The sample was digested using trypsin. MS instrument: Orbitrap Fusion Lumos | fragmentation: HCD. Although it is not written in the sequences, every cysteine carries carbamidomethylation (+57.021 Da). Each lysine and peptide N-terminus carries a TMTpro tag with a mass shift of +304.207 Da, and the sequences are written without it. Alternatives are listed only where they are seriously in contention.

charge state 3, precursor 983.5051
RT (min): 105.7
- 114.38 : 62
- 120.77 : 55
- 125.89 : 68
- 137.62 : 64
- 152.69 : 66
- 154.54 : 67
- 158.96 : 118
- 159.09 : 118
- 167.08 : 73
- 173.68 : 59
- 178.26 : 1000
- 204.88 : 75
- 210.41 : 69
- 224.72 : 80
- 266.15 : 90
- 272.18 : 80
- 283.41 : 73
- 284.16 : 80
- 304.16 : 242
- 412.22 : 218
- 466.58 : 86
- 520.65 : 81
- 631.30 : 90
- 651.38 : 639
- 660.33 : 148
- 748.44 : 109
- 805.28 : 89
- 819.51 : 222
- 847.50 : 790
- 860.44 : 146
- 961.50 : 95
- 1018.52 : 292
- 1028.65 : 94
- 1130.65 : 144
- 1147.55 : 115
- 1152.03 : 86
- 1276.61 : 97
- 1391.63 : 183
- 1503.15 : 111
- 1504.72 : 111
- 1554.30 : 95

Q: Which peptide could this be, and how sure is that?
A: AFGAPVPSVQWLDEEGTTVLQDER
ID confidence: very strong, 99%

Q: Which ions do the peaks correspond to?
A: {"159.09": "immonium W", "266.15": "int(VPS-H2O)", "284.16": "int(VPS)", "304.16": "y2", "412.22": "int(PSVQ)", "651.38": "b4", "660.33": "y5", "748.44": "b5", "819.51": "a6", "847.50": "b6", "860.44": "y7", "961.50": "y8", "1018.52": "y9", "1130.65": "b9", "1147.55": "y10", "1276.61": "y11", "1391.63": "y12", "1504.72": "y13"}

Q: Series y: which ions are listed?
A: y2, y5, y7, y8, y9, y10, y11, y12 and y13.

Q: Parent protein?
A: Neural cell adhesion molecule L1 (L1cam, P11627), residues 449 to 472 (shared; other genes: 1).

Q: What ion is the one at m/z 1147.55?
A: What appears at m/z 1147.55 is y10, namely the last 10 residues (EGTTVLQDER), charge 1+.